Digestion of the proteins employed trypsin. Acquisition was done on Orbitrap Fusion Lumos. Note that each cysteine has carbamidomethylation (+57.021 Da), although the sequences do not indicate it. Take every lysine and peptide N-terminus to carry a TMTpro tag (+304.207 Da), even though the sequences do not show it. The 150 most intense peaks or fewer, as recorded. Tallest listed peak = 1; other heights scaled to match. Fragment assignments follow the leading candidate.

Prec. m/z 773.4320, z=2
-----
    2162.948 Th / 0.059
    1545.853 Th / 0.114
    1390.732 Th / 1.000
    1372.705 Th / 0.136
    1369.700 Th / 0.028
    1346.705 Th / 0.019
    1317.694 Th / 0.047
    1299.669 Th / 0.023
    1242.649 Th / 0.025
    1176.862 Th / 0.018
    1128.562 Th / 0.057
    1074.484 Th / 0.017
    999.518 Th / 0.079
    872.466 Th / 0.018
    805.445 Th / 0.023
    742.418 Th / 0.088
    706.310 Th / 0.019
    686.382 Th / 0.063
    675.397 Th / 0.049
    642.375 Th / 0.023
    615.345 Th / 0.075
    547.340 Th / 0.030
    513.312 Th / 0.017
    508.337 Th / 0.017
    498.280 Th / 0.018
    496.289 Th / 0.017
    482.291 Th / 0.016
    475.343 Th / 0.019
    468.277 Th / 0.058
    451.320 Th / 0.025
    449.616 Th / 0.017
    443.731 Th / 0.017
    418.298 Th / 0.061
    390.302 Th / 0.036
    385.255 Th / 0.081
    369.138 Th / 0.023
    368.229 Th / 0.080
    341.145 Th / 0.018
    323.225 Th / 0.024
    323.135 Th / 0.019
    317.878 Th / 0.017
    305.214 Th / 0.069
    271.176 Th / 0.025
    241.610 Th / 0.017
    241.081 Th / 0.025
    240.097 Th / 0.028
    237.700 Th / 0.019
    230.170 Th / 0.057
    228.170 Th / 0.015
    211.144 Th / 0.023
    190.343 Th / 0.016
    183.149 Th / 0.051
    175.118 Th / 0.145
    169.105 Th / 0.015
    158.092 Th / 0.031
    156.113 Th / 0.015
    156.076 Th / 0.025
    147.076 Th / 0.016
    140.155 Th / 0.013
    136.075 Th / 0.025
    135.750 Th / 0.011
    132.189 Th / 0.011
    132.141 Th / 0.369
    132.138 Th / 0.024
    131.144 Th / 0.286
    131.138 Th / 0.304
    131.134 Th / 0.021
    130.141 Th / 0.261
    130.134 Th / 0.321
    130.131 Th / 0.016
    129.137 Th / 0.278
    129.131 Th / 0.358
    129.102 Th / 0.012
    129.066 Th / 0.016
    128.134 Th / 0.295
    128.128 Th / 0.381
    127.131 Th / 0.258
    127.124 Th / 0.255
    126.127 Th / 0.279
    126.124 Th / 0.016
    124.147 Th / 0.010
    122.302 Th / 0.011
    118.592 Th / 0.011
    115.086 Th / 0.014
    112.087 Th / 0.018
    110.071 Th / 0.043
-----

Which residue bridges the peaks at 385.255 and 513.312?
The spacing of 128.057 matches glutamine (Q), whose residue mass is 128.059.

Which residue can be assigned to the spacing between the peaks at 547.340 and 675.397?
Gap: 128.057 | Match: glutamine (Q) | Residue mass: 128.059

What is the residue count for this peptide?
Number of residues: 10.

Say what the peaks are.
Imm-R-NH3 at 112.087, reporter ion at 126.124, reporter ion at 126.127, reporter ion at 127.124, reporter ion at 127.131, reporter ion at 128.128, reporter ion at 128.134, reporter ion at 129.131, reporter ion at 129.137, reporter ion at 130.131, reporter ion at 130.134, reporter ion at 130.141, reporter ion at 131.134, reporter ion at 131.138, reporter ion at 131.144, reporter ion at 132.138, reporter ion at 132.141, y1-NH3 at 158.092, y1 at 175.118, y2-NH3 at 271.176, whole tag at 305.214, y3-NH3 at 368.229, y3 at 385.255, a1 at 390.302, b1 at 418.298, y4-NH3 at 496.289, y4 at 513.312, b2 at 547.340, b3 at 675.397, y6 at 742.418, y8 at 999.518, y9 at 1128.562, parent at 1545.853

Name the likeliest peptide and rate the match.
LEQETQQPLR, probability 99%

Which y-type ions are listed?
y1, y3, y4, y6, y8 and y9.

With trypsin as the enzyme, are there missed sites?
None.

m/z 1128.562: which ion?
m/z 1128.562, ion y9, the last 9 residues (EQETQQPLR), charge 1+.